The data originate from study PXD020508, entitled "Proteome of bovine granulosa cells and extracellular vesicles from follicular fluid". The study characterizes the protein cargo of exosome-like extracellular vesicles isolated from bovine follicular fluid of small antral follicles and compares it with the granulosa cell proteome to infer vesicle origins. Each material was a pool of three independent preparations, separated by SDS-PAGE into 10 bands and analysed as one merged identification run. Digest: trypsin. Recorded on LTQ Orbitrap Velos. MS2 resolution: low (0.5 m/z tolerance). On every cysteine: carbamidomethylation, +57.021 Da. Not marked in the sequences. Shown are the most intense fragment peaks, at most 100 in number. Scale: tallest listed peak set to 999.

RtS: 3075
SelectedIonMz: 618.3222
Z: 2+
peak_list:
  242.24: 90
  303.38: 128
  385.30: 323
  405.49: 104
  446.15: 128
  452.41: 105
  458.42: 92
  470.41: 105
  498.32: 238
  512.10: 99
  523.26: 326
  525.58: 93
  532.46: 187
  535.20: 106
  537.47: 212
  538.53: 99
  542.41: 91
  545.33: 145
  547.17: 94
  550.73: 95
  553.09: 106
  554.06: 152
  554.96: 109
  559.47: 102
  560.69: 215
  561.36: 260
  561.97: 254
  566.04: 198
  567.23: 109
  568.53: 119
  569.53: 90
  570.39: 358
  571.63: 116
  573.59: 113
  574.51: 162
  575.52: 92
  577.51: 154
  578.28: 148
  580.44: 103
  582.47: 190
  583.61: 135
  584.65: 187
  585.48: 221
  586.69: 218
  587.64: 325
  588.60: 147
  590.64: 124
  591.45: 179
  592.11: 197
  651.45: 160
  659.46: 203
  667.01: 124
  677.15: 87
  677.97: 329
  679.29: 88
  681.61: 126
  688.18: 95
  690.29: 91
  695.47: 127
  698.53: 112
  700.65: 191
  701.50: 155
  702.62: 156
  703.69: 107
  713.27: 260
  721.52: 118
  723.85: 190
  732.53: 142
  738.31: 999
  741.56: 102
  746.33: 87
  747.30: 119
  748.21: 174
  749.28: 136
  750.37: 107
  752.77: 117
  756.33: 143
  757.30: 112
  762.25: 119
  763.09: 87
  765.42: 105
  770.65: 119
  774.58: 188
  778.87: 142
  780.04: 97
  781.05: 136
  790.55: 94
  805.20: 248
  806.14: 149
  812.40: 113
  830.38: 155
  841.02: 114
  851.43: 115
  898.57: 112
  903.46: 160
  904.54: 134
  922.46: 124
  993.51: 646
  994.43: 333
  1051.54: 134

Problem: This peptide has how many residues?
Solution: Residues: 11.

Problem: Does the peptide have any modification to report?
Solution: The answer is no.

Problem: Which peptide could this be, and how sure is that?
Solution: AIEAISQGQYR
Estimated probability: 0.99

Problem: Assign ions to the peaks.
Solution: b4 385.30; b5 498.32; y4 523.26; b6 585.48; y5 651.45; b7 713.27; y6 738.31; y7 851.43; b9 898.57; y8 922.46; y9 1051.54

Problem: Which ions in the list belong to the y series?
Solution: y4, y5, y6, y7, y8 and y9.

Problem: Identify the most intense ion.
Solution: m/z 738.31 is labelled y6, which refers to the last 6 residues (SQGQYR), charge 1+.

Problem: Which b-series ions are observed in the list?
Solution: b4, b5, b6, b7 and b9.

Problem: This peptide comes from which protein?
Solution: Copper-transporting ATPase 1 (ATP7A, A0A3Q1ML70), residues 351 to 361.